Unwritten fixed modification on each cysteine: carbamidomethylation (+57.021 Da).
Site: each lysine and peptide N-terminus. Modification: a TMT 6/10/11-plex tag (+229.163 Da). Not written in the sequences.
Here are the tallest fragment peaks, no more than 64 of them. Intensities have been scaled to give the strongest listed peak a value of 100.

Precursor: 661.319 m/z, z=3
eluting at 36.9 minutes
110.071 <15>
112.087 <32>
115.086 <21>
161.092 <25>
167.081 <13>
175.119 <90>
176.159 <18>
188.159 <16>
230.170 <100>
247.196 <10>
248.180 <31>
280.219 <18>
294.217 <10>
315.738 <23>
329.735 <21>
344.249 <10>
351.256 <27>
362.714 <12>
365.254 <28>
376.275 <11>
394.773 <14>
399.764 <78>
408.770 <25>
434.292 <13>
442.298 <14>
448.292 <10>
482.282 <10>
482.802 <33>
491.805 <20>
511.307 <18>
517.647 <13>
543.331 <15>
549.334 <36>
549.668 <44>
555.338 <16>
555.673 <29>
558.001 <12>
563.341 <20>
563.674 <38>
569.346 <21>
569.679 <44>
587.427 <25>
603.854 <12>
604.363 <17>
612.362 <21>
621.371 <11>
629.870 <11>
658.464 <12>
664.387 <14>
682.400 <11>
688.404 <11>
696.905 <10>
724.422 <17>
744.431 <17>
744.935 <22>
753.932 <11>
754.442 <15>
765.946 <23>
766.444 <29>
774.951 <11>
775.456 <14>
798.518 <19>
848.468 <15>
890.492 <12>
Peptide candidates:
  KAAS(ph)PS(ph)PQS(ph)VRR - 98%
Explained intensity: 32% | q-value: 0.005 | Species: Homo sapiens | Precursor neutral mass: 1980.935 Da | Residues whose order the peaks leave open: S4-R11
Fragment matches:
112.087,R-NH3 immonium
175.119,y1
230.170,whole tag
294.217,b1²⁺
329.735,b2²⁺
362.714,y6-H3PO4²⁺
365.254,b3²⁺
399.764,b4-H3PO4²⁺
448.292,b5-H3PO4²⁺
587.427,b1
658.464,b2
724.422,y6-H3PO4
798.518,b4-H3PO4

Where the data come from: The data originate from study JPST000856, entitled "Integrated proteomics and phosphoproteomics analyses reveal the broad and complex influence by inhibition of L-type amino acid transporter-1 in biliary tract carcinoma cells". Species of origin: Homo sapiens. Sample details: strain: KKU-213; material: biliary tract cancer cells; extract: IMAC phosphopeptide enrichment. The proteins were cleaved with trypsin. Acquisition was done on Q Exactive.